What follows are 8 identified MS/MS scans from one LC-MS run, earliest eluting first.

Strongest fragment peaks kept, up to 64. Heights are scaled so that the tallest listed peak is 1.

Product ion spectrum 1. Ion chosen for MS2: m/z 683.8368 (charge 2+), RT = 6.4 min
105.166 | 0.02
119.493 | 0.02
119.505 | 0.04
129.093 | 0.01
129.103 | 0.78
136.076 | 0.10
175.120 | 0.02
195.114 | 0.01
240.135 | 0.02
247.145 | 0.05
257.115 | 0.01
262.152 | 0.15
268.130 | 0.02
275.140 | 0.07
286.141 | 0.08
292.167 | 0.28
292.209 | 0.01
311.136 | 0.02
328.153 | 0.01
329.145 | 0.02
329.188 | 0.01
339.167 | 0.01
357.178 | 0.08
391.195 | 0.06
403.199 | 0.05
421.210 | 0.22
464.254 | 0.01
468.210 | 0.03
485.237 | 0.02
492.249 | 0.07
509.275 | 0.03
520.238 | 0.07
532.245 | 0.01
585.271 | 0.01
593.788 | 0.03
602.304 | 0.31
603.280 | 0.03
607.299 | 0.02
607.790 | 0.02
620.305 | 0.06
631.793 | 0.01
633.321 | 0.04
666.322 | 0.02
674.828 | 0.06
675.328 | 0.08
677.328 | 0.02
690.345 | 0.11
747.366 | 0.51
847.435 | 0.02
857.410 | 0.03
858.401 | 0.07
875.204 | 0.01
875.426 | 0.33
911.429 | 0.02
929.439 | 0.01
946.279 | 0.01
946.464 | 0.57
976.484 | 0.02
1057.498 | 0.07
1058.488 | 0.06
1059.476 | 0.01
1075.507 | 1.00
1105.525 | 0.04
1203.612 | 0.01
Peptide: YKEAQGGIEESR
Match probability: 99%
Competing matches: -
Calculated mass: 1365.6525 Da
Precursor mass error: +4.8 ppm
Share of listed intensity explained: 78%
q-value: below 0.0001
Fragment ions: 1075.51 is y10+ | 946.46 is y9+ | 747.37 is y7+ | 875.43 is y8+ | 602.30 is y11++ | 292.17 is b2+ | 421.21 is b3+ | 262.15 is y2+ | 690.35 is y6+ | 136.08 is imm(Y) | 357.18 is internal-GGIE | 675.33 is p-NH3++ | 520.24 is y4+ | 858.40 is y8-NH3+ | 1057.50 is y10-H2O+ | 492.25 is b4+ | 275.14 is b2-NH3+ | 674.83 is p-H2O++ | 620.31 is b5+ | 391.20 is y3+ | 1058.49 is y10-NH3+ | 403.20 is b3-H2O+ | 1105.53 is b10+ | 633.32 is y5+ | 593.79 is y11-NH3++ | 857.41 is y8-H2O+ | 603.28 is b5-NH3+ | 175.12 is y1+ | 976.48 is b9+ | 677.33 is b6+ | 847.44 is b8+ | 311.14 is internal-EAQ-H2O | 329.15 is internal-EAQ | 1203.61 is y11+ | 929.44 is y9-NH3+ | 339.17 is b6++ | 464.25 is a4+

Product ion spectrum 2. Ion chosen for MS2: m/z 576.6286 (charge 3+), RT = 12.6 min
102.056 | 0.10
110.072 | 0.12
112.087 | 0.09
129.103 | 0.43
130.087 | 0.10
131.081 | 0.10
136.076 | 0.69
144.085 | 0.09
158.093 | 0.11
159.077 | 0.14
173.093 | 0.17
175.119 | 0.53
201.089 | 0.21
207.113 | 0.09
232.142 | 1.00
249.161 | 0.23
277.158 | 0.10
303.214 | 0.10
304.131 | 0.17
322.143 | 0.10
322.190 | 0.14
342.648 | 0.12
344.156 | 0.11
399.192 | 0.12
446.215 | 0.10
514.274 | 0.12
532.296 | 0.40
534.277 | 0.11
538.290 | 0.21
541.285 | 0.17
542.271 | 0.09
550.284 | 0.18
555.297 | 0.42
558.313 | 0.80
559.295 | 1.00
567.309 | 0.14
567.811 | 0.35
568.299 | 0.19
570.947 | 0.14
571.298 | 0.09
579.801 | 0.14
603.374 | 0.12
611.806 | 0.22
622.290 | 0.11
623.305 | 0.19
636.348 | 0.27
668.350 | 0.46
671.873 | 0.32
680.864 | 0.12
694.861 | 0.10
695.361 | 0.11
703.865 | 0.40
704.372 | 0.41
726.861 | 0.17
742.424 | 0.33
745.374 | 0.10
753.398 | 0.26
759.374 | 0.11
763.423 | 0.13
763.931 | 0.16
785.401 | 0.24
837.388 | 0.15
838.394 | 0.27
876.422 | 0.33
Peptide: GTYALM[+15.9949]GRPGFEEKR
Match probability: 99%
Competing matches: -
Calculated mass: 1726.8461 Da
Precursor mass error: +10.3 ppm
Share of listed intensity explained: 33%
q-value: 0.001
Fragment ions: 136.08 is imm(Y) | 175.12 is y1+ | 668.35 is y11++ | 704.37 is y12++ iso1 | 703.87 is y12++ | 636.35 is y11-CH4SO++ | 753.40 is y13-CH4SO++ | 785.40 is y13++ | 611.81 is y10++ | 538.29 is y9++ | 304.13 is b3-H2O+ | 159.08 is b2+ | 570.95 is p-NH3+++ | 695.36 is y12-NH3++ | 158.09 is y1-NH3+ | 102.06 is imm(E) | 694.86 is y12-H2O++ | 131.08 is a2+ | 303.21 is y2+ | 322.14 is b3+ | 112.09 is imm(R-NH3)

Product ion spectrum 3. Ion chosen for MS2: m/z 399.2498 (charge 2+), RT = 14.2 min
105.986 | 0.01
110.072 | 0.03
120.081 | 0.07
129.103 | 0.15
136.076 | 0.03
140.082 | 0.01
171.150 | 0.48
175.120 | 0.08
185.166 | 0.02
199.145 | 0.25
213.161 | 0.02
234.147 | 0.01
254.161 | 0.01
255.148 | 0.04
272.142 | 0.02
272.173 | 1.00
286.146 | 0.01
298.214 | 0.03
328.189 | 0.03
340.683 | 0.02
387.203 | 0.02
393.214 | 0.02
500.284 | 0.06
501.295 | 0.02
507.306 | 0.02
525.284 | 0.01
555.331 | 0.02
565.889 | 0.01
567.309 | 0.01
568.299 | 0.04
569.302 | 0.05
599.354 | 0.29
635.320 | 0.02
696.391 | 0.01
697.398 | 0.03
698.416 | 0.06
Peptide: VVVLDPR
Match probability: 99%
Competing matches: -
Calculated mass: 796.4807 Da
Precursor mass error: +5.5 ppm
Share of listed intensity explained: 80%
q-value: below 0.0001
Fragment ions: 272.17 is y2+ | 171.15 is a2+ | 599.35 is y5+ | 199.15 is b2+ | 175.12 is y1+ | 500.28 is y4+ | 698.42 is y6+ | 255.15 is y2-NH3+ | 328.19 is internal-VLD | 298.21 is b3+ | 387.20 is y3+ | 213.16 is internal-VL | 185.17 is internal-VL-CO | 254.16 is y2-H2O+

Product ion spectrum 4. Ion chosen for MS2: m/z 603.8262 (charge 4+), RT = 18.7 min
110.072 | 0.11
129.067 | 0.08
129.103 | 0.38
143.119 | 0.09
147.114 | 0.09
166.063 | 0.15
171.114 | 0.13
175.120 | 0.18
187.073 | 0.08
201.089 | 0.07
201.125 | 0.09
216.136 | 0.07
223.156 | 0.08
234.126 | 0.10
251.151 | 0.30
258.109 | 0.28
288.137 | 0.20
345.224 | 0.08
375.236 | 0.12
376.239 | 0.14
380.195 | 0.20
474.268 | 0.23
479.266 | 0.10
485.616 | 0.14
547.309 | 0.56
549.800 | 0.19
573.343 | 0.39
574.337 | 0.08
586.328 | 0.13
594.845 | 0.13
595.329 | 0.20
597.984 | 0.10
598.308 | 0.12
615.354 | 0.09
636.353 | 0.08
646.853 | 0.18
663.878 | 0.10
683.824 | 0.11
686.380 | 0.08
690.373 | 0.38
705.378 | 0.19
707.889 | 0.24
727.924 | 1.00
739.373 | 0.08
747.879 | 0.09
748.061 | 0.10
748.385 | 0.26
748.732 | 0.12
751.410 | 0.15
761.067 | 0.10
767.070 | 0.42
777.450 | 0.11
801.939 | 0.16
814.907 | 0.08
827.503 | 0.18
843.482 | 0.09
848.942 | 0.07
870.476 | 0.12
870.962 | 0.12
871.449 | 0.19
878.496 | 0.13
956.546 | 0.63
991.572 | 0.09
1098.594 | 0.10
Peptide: IGEGAAMIRTKGEPGTGNVVEAVR
Match probability: 90%
Competing matches: -
Calculated mass: 2411.2591 Da
Precursor mass error: +6.9 ppm
Share of listed intensity explained: 20%
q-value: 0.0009
Fragment ions: 767.07 is y23+++ | 573.34 is y5+ | 258.11 is internal-EGA | 474.27 is y4+ | 549.80 is y11++ | 175.12 is y1+ | 171.11 is b2+ | 1098.59 is y11+ | 748.06 is y22+++ | 843.48 is y8+ | 143.12 is a2+ | 345.22 is y3+
Apparently also in the isolation window: IHEVLTEIPR/2 at m/z 603.85, with 251.15 is b2+ | 380.20 is b3+ | 479.27 is b4+ | 827.50 is y7+ | 956.55 is y8+

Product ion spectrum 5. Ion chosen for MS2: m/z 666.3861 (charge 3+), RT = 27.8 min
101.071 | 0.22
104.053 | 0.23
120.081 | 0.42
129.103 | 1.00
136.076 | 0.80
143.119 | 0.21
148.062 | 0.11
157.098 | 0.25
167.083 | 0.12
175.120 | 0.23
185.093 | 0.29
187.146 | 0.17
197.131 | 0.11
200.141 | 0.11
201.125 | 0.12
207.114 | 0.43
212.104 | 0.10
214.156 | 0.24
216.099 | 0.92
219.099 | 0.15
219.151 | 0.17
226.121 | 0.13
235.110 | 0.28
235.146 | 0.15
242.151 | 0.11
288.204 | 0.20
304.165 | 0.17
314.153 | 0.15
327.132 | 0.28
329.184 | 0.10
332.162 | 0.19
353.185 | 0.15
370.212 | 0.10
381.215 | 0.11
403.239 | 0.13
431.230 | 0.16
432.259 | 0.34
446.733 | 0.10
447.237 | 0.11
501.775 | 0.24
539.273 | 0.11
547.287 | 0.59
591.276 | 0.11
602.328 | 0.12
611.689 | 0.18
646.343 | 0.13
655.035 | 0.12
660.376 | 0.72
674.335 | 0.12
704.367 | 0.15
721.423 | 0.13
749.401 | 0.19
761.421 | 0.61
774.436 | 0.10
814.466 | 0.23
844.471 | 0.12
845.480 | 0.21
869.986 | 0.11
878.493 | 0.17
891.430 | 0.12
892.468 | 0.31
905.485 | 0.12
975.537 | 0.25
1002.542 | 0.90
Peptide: QLQWVKQQLAKVEAKAE
Match probability: 90%
Competing matches: -
Calculated mass: 1996.1106 Da
Precursor mass error: +13.0 ppm
Share of listed intensity explained: 20%
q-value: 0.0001
Fragment ions: 660.38 is p-H2O+++ | 214.16 is a2+ | 814.47 is y14++ | 101.07 is a1+ | 845.48 is y8+ | 878.49 is y15++ | 353.19 is b3-NH3+ | 219.10 is y2+ | 721.42 is y13++ | 646.34 is y6+ | 242.15 is b2+ | 869.99 is y15-NH3++ | 148.06 is y1+ | 539.27 is b4-NH3+ | 329.18 is y3-H2O+ | 774.44 is y7+ | 370.21 is b3+

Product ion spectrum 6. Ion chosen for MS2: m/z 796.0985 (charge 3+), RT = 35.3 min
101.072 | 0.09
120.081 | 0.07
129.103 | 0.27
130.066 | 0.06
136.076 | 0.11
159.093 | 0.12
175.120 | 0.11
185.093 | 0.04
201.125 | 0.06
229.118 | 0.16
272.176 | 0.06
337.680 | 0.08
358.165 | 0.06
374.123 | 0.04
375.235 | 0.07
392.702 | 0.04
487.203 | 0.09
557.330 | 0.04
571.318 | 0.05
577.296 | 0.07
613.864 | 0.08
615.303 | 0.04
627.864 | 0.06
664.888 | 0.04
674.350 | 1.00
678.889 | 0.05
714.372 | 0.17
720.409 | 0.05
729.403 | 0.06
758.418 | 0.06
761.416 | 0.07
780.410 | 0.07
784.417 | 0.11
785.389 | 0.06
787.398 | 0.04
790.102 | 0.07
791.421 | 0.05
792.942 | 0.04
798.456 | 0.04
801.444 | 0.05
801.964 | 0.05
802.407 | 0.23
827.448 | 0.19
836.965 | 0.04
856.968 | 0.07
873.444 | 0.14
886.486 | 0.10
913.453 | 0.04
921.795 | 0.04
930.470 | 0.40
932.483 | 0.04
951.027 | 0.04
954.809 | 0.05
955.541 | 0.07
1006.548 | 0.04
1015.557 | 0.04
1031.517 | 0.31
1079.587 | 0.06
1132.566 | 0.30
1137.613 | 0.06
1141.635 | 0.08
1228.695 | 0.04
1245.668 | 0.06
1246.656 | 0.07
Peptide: IDEEKVLKWLTTGAQPSDTVR
Match probability: 99%
Competing matches: -
Calculated mass: 2385.2540 Da
Precursor mass error: +8.2 ppm
Share of listed intensity explained: 75%
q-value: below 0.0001
Fragment ions: 674.35 is y6+ | 930.47 is y9+ | 1031.52 is y10+ | 1132.57 is y11+ | 802.41 is y7+ | 827.45 is b7+ | 714.37 is b6+ | 229.12 is b2+ | 873.44 is y8+ | 159.09 is imm(W) | 175.12 is y1+ | 784.42 is b14-NH3++ | 886.49 is y16++ | 487.20 is b4+ | 101.07 is imm(Q) | 337.68 is y6++ | 1141.64 is b9+ | 856.97 is b15++ | 955.54 is b8+ | 375.24 is y3+ | 780.41 is y14++ | 790.10 is p-H2O+++ | 577.30 is y5+ | 627.86 is b10++ | 201.13 is a2+ | 358.17 is b3+ | 785.39 is y7-NH3+ | 1079.59 is y19++ | 1245.67 is y12+ | 571.32 is b9++ | 720.41 is b12-NH3++ | 185.09 is internal-PS | 615.30 is b5+ | 392.70 is y7-H2O++ | 792.94 is b14++ | 913.45 is y9-NH3+ | 374.12 is internal-DEE | 1006.55 is y18-NH3++ | 836.97 is y15++

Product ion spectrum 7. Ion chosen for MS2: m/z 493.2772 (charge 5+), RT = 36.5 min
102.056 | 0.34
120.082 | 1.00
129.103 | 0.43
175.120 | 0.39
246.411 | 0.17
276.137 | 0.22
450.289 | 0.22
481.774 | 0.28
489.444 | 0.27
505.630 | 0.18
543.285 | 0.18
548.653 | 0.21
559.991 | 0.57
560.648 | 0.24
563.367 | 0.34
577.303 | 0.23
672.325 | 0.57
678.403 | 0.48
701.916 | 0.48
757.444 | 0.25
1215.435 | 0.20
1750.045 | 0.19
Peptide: KLGDEELFQKLAQGNIDLFKR
Match probability: 90%
Competing matches: -
Calculated mass: 2461.3329 Da
Precursor mass error: +6.8 ppm
Share of listed intensity explained: 71%
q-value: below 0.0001
Fragment ions: 120.08 is imm(F) | 672.33 is b6+ | 559.99 is y14+++ | 678.40 is y5+ | 701.92 is y12++ | 175.12 is y1+ | 563.37 is y4+ | 102.06 is imm(E) | 481.77 is y8++ | 757.44 is y13-NH3++ | 276.14 is internal-FQ | 450.29 is y3+ | 543.29 is b5+

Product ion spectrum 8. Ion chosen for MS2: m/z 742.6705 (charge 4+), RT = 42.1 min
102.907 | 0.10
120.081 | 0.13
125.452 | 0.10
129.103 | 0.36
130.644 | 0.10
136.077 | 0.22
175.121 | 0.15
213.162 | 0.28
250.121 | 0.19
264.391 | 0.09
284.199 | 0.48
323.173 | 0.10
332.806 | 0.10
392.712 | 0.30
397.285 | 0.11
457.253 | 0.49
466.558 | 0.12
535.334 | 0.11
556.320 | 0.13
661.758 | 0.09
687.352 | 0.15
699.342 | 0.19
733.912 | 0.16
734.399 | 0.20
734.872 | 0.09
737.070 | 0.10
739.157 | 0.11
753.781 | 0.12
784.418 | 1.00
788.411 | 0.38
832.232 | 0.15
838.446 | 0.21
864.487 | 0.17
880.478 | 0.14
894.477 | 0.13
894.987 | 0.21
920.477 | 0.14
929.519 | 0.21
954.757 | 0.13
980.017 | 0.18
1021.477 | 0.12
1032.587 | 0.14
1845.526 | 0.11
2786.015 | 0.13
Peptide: VLALPGPAVLEVRIPSDEDVLPMVPGGAR
Match probability: 90%
Competing matches: -
Calculated mass: 2966.6263 Da
Precursor mass error: +8.9 ppm
Share of listed intensity explained: 40%
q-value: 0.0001
Fragment ions: 784.42 is y8+ | 457.25 is y5+ | 284.20 is b3+ | 392.71 is y8++ | 213.16 is b2+ | 175.12 is y1+ | 687.35 is y7+ | 880.48 is y9-NH3+ | 556.32 is y6+ | 397.29 is b4+ | 323.17 is internal-PGPA

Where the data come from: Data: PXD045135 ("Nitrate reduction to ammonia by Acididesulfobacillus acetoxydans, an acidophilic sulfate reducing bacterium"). Source species: Acididesulfobacillus acetoxydans. Experimental condition: strain: DSM 29876; material: cells; medium: anoxic basal medium with glycerol and yeast extract; time: mid-exponential phase; treatment: sulfate as electron acceptor (20 mM sulfate). Proteins were cut into peptides with trypsin. Run on Orbitrap Exploris 480, fragmented with HCD.